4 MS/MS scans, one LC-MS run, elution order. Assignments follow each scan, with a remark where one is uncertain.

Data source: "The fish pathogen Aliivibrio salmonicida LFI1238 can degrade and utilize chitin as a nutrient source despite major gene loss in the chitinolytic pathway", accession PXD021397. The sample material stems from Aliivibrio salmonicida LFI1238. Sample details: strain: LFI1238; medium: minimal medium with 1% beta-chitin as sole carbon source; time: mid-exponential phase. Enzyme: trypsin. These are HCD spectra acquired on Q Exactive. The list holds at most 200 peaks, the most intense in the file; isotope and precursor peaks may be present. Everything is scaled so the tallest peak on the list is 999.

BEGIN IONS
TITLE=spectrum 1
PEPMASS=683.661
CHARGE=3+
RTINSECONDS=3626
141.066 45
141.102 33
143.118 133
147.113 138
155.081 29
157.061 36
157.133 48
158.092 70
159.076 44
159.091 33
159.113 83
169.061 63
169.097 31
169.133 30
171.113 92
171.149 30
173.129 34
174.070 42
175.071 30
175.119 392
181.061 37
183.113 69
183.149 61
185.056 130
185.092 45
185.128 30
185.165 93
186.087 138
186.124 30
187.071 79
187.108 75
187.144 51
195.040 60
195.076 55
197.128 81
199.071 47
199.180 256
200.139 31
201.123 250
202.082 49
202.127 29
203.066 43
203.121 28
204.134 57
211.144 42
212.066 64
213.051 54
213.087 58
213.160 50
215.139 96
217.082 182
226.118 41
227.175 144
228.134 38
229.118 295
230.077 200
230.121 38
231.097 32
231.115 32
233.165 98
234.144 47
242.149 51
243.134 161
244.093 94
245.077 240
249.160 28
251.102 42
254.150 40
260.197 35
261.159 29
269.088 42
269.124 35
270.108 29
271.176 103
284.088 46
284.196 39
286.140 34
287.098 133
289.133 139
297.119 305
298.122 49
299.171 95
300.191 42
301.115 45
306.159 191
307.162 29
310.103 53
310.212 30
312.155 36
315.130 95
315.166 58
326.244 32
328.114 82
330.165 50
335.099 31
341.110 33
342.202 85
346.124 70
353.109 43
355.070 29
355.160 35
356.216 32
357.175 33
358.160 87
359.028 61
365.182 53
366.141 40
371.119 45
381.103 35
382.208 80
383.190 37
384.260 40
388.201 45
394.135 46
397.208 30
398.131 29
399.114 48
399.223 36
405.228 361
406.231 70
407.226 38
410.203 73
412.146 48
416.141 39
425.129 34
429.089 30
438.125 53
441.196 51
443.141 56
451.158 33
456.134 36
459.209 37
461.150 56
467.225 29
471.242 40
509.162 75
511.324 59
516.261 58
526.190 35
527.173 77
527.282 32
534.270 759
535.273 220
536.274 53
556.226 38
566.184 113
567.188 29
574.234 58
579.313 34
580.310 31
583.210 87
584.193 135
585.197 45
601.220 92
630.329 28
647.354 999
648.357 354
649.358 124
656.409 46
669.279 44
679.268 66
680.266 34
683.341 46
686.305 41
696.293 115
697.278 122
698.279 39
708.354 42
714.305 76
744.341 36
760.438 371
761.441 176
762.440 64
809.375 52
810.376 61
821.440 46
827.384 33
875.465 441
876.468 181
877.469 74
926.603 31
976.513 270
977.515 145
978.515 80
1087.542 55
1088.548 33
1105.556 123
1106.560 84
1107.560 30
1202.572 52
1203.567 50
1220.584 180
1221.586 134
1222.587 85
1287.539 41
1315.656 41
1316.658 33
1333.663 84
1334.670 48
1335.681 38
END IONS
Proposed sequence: DNGEGAGILDETDIIEVMR via the M+2 peak (99%)
Theoretical neutral mass: 2045.9575 Da
Protein match: DNA-directed RNA polymerase subunit beta (rpoB, B6ENR3)
Precursor neutral mass: 2047.961 Da (M+2 peak)
What each peak is: 143.118 internal-GI-28; 158.092 y1-17; 159.076 internal-GE-28; 169.061 internal-GE-18; 171.113 internal-GI; 175.119 y1; 186.087 internal-GAG; 187.071 internal-GE; 199.071 internal-TD-18; 199.180 internal-IL-28; 201.123 internal-LD-28; 202.082 a2; 202.127 internal-LD-28 13C; 203.121 internal-VM-28; 212.066 b2-18; 213.051 b2-17; 213.087 internal-ET-18; 215.139 internal-IE-28; 217.082 internal-TD; 227.175 internal-IL; 229.118 internal-LD; 230.077 b2; 230.121 internal-LD 13C; 231.097 internal-ET; 231.115 internal-VM; 242.149 internal-AGI; 243.134 internal-IE; 244.093 internal-GEG; 245.077 internal-DE; 269.088 b3-18; 284.196 internal-GIL; 287.098 b3; 289.133 y2-17; 299.171 internal-GAGI; 301.115 internal-NGE; 306.159 y2; 307.162 y2 13C; 312.155 internal-TDI-18; 315.130 internal-GEGA; 328.114 internal-DET-18; 330.165 internal-TDI; 342.202 internal-ILD; 346.124 internal-DET; 356.216 internal-IIE; 358.160 internal-LDE; 388.201 y3-17; 398.131 b4-18; 399.114 b4-17; 399.223 internal-GILD; 405.228 y3; 406.231 y3 13C; 416.141 b4; 456.134 b5-17; 459.209 internal-LDET; 461.150 internal-DETD; 471.242 internal-ILDE; 516.261 y4-18; 526.190 b6-18; 527.173 b6-17; 534.270 y4; 535.273 y4 13C; 536.274 y4 13C2; 583.210 b7-18; 584.193 b7-17; 585.197 b7-17 13C; 601.220 b7; 630.329 y5-17; 647.354 y5; 648.357 y5 13C; 649.358 y5 13C2; 686.305 a8; 696.293 b8-18; 697.278 b8-17; 698.279 b8-17 13C; 714.305 b8; 760.438 y6; 761.441 y6 13C; 762.440 y6 13C2; 809.375 b9-18; 810.376 b9-18 13C; 827.384 b9; 875.465 y7; 876.468 y7 13C; 877.469 y7 13C2; 976.513 y8; 977.515 y8 13C; 978.515 y8 13C2; 1087.542 y9-18; 1088.548 y9-18 13C; 1105.556 y9; 1106.560 y9 13C; 1107.560 y9 13C2; 1202.572 y10-18; 1203.567 y10-18 13C; 1220.584 y10; 1221.586 y10 13C; 1222.587 y10 13C2; 1287.539 b13; 1315.656 y11-18; 1316.658 y11-18 13C; 1333.663 y11; 1334.670 y11 13C; 1335.681 y11 13C2

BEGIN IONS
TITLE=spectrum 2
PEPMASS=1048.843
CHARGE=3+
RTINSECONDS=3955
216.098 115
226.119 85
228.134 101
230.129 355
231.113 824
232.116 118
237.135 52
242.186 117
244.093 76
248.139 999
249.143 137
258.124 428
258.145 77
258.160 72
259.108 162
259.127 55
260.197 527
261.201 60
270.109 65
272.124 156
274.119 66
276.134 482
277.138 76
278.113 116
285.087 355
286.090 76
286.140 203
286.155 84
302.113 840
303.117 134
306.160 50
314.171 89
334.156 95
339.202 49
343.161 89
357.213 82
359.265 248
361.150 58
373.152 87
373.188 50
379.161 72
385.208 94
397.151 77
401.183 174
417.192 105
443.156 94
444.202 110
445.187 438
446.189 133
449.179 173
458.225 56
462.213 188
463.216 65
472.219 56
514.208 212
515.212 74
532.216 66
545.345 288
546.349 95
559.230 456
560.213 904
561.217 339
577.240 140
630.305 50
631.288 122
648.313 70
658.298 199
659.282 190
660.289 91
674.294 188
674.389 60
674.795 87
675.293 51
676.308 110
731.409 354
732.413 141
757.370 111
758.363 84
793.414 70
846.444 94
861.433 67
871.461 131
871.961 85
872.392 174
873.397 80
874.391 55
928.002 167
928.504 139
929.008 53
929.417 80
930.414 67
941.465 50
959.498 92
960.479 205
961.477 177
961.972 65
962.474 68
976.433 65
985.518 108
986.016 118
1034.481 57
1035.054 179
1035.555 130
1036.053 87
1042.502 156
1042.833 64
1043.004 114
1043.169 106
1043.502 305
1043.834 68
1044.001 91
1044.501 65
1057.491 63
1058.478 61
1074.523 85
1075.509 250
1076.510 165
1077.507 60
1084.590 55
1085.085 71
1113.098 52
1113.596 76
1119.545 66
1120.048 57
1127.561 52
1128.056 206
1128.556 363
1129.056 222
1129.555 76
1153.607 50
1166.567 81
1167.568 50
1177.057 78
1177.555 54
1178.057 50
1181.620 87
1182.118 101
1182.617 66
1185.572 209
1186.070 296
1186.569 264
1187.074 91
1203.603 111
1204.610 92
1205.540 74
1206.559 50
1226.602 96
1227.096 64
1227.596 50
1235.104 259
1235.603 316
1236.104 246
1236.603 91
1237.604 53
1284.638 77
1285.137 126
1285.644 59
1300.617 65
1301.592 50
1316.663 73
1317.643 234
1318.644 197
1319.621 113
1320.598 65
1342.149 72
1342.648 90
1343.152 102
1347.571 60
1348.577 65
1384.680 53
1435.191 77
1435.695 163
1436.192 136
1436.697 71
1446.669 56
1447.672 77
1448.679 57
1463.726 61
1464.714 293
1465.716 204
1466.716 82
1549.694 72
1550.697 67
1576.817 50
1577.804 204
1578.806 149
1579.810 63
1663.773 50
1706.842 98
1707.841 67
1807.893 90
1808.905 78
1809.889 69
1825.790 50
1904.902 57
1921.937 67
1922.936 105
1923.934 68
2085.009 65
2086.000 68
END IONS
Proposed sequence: QFWDVVDGLYNTELFNKDNN[Deamidated]GEWVLK (98%)
Theoretical neutral mass: 3143.4876 Da
Protein match: Putative outer membrane protein (VSAL_I0165, B6EPC2)
Precursor neutral mass: 3143.507 Da
What each peak is: 216.098 internal-NT; 242.186 y2-18; 248.139 a2; 249.143 a2 13C; 258.124 b2-18; 258.160 internal-WV-28; 259.108 b2-17; 260.197 y2; 261.201 y2 13C; 272.124 internal-VDG; 274.119 internal-WD-28; 276.134 b2; 277.138 b2 13C; 278.113 internal-YN; 286.140 internal-DGL; 286.155 internal-WV; 302.113 internal-WD; 303.117 internal-WD 13C; 306.160 internal-FW-28; 314.171 internal-DVV; 334.156 internal-FW; 359.265 y3; 361.150 internal-YNT-18; 373.152 internal-GEW; 379.161 internal-YNT; 385.208 internal-VDGL; 401.183 internal-WDV; 444.202 b3-18; 445.187 b3-17; 446.189 b3-17 13C; 449.179 internal-FWD; 458.225 internal-NTEL; 462.213 b3; 463.216 b3 13C; 472.219 internal-NKDN; 545.345 y4; 546.349 y4 13C; 559.230 b4-18; 560.213 b4-17; 561.217 b4-17 13C; 577.240 b4; 648.313 a5; 658.298 b5-18; 659.282 b5-17; 660.289 b5-17 13C; 674.389 y5; 676.308 b5; 731.409 y6; 732.413 y6 13C; 757.370 b6-18; 846.444 y7; 872.392 b7-18; 873.397 b7-18 13C; 929.417 b8-18; 930.414 b8-18 13C; 960.479 y8; 961.477 y8 13C; 962.474 y8 13C2; 1034.481 y17-17^2; 1042.502 b9-18; 1057.491 y9-18; 1058.478 y9-17; 1075.509 y9; 1076.510 y9 13C; 1077.507 y9 13C2; 1119.545 y19-17^2; 1120.048 y19-17^2 13C; 1128.056 y19^2; 1128.556 y19^2 13C; 1129.056 y19^2 13C2; 1129.555 y19^2 13C3; 1177.057 y20-17^2; 1177.555 y20-17^2 13C; 1178.057 y20-17^2 13C2; 1185.572 y20^2; 1186.070 y20^2 13C; 1186.569 y20^2 13C2; 1187.074 y20^2 13C3; 1203.603 y10; 1204.610 y10 13C; 1206.559 b10-17; 1226.602 y21-17^2; 1227.096 y21-17^2 13C; 1227.596 y21-17^2 13C2; 1235.104 y21^2; 1235.603 y21^2 13C; 1236.104 y21^2 13C2; 1236.603 y21^2 13C3; 1284.638 y22^2; 1285.137 y22^2 13C; 1285.644 y22^2 13C2; 1300.617 y11-17; 1317.643 y11; 1318.644 y11 13C; 1319.621 b11-18; 1320.598 b11-17; 1342.149 y23^2; 1342.648 y23^2 13C; 1343.152 y23^2 13C2; 1435.191 y24^2; 1435.695 y24^2 13C; 1436.192 y24^2 13C2; 1436.697 y24^2 13C3; 1447.672 y12-17; 1448.679 y12-17 13C; 1464.714 y12; 1465.716 y12 13C; 1466.716 y12 13C2; 1549.694 b13-18; 1550.697 b13-18 13C; 1577.804 y13; 1578.806 y13 13C; 1579.810 y13 13C2; 1663.773 b14-17; 1706.842 y14; 1707.841 y14 13C; 1807.893 y15; 1808.905 y15 13C; 1904.902 y16-17; 1921.937 y16; 1922.936 y16 13C; 1923.934 y16 13C2; 2085.009 y17; 2086.000 y17 13C

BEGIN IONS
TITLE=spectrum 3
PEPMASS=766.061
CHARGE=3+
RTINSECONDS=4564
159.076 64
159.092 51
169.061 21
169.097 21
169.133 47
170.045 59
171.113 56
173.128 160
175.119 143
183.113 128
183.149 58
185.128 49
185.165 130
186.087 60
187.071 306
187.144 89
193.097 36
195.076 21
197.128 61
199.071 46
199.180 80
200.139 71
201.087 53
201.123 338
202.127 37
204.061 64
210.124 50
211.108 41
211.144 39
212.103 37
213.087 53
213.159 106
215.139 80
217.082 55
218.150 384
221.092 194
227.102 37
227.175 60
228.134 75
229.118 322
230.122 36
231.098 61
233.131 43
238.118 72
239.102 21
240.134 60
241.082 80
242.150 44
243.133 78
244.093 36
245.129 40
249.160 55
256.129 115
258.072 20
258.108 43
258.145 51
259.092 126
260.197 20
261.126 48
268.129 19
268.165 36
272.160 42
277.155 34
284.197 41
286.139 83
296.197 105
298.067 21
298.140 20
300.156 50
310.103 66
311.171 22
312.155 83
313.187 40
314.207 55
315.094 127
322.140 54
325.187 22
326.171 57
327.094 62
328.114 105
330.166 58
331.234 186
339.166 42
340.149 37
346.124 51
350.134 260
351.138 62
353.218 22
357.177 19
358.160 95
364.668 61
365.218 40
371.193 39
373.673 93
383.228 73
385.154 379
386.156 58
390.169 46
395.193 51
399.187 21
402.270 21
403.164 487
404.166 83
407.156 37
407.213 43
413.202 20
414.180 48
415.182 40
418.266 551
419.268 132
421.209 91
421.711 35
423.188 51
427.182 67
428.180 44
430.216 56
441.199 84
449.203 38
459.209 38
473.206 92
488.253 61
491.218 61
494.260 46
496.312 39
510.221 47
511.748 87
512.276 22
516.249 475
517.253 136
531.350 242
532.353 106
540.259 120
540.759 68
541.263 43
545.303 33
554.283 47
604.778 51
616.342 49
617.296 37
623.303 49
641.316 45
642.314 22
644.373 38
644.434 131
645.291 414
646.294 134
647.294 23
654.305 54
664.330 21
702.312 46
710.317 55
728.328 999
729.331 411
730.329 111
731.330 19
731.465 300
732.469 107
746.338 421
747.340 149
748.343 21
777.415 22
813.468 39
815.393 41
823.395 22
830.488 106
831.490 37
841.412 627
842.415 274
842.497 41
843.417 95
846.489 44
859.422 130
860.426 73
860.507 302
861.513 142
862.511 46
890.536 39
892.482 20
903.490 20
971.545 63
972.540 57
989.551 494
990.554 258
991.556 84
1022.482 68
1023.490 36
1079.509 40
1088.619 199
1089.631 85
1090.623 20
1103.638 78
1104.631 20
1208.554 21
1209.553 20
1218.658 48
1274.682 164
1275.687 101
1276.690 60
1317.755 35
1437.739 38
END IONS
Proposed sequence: [Carbamidomethyl]-PTM[Oxidation]IETLYGEVEESILSIAK (75%)
Precursor neutral mass: 2295.161 Da
What each peak is: 159.076 internal-GE-28; 169.061 internal-GE-18; 185.128 internal-IA; 187.071 internal-GE; 187.144 internal-TL-28; 193.097 internal-YG-28; 197.128 internal-TL-18; 199.071 internal-ES-18; 199.180 internal-IL-28; 200.139 y2-18; 201.123 y2-17; 202.127 y2-17 13C; 211.108 internal-EV-18; 213.087 internal-ET-18; 215.139 internal-TL; 217.082 internal-ES; 218.150 y2; 221.092 internal-YG; 227.175 internal-IL; 228.134 a2; 229.118 internal-EV; 230.122 internal-EV 13C; 231.098 internal-ET; 233.131 internal-M[Oxidation]I-28; 238.118 b2-18; 241.082 internal-EE-18; 243.133 internal-IE; 249.160 internal-LY-28; 256.129 b2; 259.092 internal-EE; 261.126 internal-M[Oxidation]I; 268.129 internal-GEV-18; 272.160 internal-SIA; 277.155 internal-LY; 286.139 internal-GEV; 312.155 internal-ESI-18; 314.207 y3-17; 328.114 internal-EES-18; 330.166 internal-ESI; 331.234 y3; 339.166 b3-64; 340.149 internal-EVE-18; 346.124 internal-EES; 350.134 internal-YGE; 351.138 internal-YGE 13C; 358.160 internal-EVE; 385.154 b3-18; 386.156 b3-18 13C; 390.169 internal-M[Oxidation]IE; 403.164 b3; 404.166 b3 13C; 415.182 internal-GEVE; 418.266 y4; 419.268 y4 13C; 449.203 internal-YGEV; 459.209 internal-EESI; 488.253 a4; 491.218 internal-TM[Oxidation]IE; 516.249 b4; 517.253 b4 13C; 531.350 y5; 532.353 y5 13C; 617.296 a5; 644.434 y6; 645.291 b5; 646.294 b5 13C; 647.294 b5 13C2; 728.328 b6-18; 729.331 b6-18 13C; 730.329 b6-18 13C2; 731.330 b6-18 13C3; 731.465 y7; 732.469 y7 13C; 746.338 b6; 747.340 b6 13C; 748.343 b6 13C2; 841.412 b7-18; 842.415 b7-18 13C; 842.497 y8-18; 843.417 b7-18 13C2; 859.422 b7; 860.426 b7 13C; 860.507 y8; 861.513 y8 13C; 862.511 y8 13C2; 971.545 y9-18; 989.551 y9; 990.554 y9 13C; 991.556 y9 13C2; 1022.482 b8; 1023.490 b8 13C; 1079.509 b9; 1088.619 y10; 1089.631 y10 13C; 1208.554 b10; 1209.553 b10 13C; 1274.682 y12; 1275.687 y12 13C; 1276.690 y12 13C2; 1437.739 y13

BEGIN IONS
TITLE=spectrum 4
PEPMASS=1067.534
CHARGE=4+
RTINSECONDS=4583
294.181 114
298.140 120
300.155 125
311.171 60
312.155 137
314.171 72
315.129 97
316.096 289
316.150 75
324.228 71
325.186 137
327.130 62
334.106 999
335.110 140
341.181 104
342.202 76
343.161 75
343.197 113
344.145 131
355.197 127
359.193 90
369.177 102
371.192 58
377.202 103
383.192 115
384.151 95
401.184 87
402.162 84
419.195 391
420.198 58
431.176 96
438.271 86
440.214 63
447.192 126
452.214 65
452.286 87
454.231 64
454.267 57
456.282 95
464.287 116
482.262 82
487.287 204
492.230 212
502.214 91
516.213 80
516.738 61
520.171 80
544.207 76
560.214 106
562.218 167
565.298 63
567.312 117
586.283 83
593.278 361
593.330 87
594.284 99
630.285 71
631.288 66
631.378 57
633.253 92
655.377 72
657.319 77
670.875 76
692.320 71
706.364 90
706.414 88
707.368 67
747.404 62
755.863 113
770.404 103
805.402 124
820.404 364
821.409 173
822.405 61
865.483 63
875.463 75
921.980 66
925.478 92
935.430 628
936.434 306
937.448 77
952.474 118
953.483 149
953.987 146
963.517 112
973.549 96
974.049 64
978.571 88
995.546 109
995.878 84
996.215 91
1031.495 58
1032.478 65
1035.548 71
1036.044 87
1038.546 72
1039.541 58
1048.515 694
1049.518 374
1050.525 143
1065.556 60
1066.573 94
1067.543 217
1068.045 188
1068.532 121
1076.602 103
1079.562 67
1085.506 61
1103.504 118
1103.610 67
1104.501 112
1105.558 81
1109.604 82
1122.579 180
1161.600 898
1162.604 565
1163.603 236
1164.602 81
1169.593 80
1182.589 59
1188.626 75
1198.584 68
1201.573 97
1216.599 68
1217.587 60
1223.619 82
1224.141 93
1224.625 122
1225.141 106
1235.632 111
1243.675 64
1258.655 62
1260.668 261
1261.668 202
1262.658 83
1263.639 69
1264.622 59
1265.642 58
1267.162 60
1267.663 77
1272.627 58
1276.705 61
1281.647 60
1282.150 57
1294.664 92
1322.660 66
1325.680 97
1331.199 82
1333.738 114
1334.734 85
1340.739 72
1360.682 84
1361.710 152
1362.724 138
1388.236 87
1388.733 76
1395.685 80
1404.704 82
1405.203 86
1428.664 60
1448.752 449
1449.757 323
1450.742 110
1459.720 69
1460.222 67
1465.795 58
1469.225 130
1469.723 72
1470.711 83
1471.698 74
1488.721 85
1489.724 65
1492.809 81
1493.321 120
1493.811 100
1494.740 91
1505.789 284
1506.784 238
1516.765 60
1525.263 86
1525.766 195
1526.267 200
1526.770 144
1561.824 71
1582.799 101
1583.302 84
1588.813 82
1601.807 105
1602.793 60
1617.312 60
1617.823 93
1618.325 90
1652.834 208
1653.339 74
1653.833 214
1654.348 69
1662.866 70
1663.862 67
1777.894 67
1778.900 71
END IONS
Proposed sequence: MSDIDAQSLAAIIESASDGKTHFVDTLSTVILDNITDETK via the M+2 peak (99%)
Theoretical neutral mass: 4264.0944 Da
Protein match: PEP-utilising enzyme (VSAL_I1726, B6EN01)
Precursor neutral mass: 4266.107 Da (M+2 peak)
What each peak is: 298.140 internal-SDI-18; 300.155 internal-IDA; 315.129 internal-DAQ; 316.096 b3-18; 316.150 internal-SDI; 334.106 b3; 335.110 b3 13C; 342.202 internal-ILD; 343.161 internal-LDN; 343.197 internal-SLAA; 344.145 internal-DID; 359.193 y3-18; 377.202 y3; 402.162 internal-DAQS; 419.195 a4; 420.198 a4 13C; 431.176 internal-SDID; 447.192 b4; 492.230 y4; 544.207 b5-18; 562.218 b5; 593.278 y5; 594.284 y5 13C; 633.253 b6; 706.364 y6; 707.368 y6 13C; 820.404 y7; 821.409 y7 13C; 822.405 y7 13C2; 935.430 y8; 936.434 y8 13C; 1031.495 y9-17; 1048.515 y9; 1049.518 y9 13C; 1050.525 y9 13C2; 1103.504 b11; 1104.501 b11 13C; 1122.579 y20-18^2; 1161.600 y10; 1162.604 y10 13C; 1163.603 y10 13C2; 1164.602 y10 13C3; 1198.584 b12-18; 1224.141 y22^2; 1260.668 y11; 1261.668 y11 13C; 1281.647 y23^2; 1282.150 y23^2 13C; 1360.682 y25^2; 1361.710 y12; 1362.724 y12 13C; 1395.685 y26-17^2; 1448.752 y13; 1449.757 y13 13C; 1459.720 y27-18^2; 1460.222 y27-18^2 13C; 1525.263 y28^2; 1525.766 y28^2 13C; 1526.267 y28^2 13C2; 1526.770 y28^2 13C3; 1561.824 y14; 1617.312 y30^2; 1617.823 y30^2 13C; 1618.325 y30^2 13C2; 1652.834 y31^2; 1653.339 y31^2 13C; 1653.833 y31^2 13C2; 1654.348 y31^2 13C3; 1662.866 y15; 1663.862 y15 13C; 1777.894 y16; 1778.900 y16 13C